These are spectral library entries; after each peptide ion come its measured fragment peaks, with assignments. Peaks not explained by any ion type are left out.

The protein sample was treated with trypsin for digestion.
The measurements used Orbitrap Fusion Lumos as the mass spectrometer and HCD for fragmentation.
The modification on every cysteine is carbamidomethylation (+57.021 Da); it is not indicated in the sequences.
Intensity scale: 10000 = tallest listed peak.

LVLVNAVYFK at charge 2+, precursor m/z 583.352
120.081 [1268] <F immonium>
129.102 [646] <y1-H2O>
136.076 [550] <Y immonium>
147.112 [889] <y1>
185.164 [10000] <a2>
213.159 [4951] <b2>
285.155 [684] <int. VNA>
294.179 [530] <y2>
312.228 [348] <int. VLV>
326.244 [1555] <b3>
398.240 [807] <int. LVNA>
457.244 [1993] <y3>
556.312 [651] <y4>
627.348 [710] <y5>
741.392 [4399] <y6>
840.461 [3733] <y7>
953.544 [8359] <y8>
1052.610 [1001] <y9>
Probability: 0.99